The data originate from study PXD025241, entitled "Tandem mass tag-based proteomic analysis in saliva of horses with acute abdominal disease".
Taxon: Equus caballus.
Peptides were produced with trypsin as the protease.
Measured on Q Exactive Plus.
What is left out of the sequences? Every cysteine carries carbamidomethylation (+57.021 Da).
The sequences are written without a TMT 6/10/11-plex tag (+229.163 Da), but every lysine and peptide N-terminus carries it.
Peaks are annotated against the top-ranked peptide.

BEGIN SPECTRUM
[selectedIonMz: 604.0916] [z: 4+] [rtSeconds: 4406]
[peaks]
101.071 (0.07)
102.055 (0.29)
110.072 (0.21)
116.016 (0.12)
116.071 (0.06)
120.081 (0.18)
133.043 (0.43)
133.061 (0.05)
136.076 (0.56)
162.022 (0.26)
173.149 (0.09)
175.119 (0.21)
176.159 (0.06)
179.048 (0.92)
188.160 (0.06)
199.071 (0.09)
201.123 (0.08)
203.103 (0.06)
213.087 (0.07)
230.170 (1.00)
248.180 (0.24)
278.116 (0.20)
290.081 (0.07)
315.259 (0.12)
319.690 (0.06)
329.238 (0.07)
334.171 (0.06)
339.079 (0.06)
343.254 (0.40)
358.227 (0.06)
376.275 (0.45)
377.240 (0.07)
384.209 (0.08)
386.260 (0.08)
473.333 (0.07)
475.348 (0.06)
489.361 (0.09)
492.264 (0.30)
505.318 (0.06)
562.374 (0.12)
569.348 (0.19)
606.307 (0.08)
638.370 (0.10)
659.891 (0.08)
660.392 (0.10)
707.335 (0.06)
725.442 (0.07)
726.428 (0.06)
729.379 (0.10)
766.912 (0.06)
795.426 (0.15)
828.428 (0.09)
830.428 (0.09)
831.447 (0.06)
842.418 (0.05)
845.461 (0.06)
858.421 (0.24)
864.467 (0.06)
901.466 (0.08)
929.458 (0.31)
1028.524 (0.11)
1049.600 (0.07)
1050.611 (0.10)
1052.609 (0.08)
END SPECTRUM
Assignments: 230.170 [whole tag]; 136.076 [imm(Y)]; 376.275 [y1]; 102.055 [imm(E)]; 795.426 [b11++]; 562.374 [y3]; 725.442 [y4]; 766.912 [b10++]; 475.348 [y2]
Rank 1: SVVADKTEEDGVYSVK
Confidence: 85%
PTMs: only the fixed ones
Chemical formula: C98[13C]12H180N21[15N]3O35
Calculated monoisotopic mass: 2412.3357 Da
Error: +0.7 ppm
Matched intensity: 27%
Bond coverage: 6 of 15
Precursor neutral mass: 2412.337 Da
Order taken from the database: S1-D10